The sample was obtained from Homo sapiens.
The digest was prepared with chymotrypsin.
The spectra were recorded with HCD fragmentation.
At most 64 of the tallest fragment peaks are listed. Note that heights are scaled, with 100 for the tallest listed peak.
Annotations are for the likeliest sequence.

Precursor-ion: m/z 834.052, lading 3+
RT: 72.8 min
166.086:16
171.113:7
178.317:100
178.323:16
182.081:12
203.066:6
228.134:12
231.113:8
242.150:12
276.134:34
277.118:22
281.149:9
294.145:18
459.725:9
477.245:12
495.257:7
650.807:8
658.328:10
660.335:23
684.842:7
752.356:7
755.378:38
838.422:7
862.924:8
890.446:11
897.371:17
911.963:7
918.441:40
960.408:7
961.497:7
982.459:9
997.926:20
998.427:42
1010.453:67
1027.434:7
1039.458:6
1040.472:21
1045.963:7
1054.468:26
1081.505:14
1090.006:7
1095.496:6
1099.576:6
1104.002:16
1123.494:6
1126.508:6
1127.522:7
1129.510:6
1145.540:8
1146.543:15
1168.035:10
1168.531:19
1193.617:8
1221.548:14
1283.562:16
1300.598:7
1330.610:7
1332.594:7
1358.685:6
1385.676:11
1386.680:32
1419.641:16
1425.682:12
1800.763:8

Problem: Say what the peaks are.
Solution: 998.427 is b18++ 13C | 918.441 is b8 | 755.378 is b7 | 276.134 is y2-H2O | 1054.468 is b19++ | 277.118 is y2-NH3 | 997.926 is b18++ | 1168.531 is b10 | 294.145 is y2 | 1283.562 is b11 | 166.086 is y1 | 1104.002 is b20++ | 1419.641 is y13 | 1146.543 is y10 | 1081.505 is b9 | 890.446 is a8 | 1168.035 is b21++ | 459.725 is b8++ | 1800.763 is b16 | 960.408 is b17-H2O++ | 1045.963 is b19-NH3++ | 1332.594 is y12 | 1129.510 is y10-NH3 | 1095.496 is b20-NH3++

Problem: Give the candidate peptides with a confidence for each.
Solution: IRGNEANYYSN[Deamidated]ATTDEHGLVQF (near certain)

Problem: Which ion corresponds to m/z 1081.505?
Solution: It is b9 at m/z 1081.505: the first 9 residues (IRGNEANYY), charge 1+.

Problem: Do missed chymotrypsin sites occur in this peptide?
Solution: 3 found, after Y8, Y9 and L19.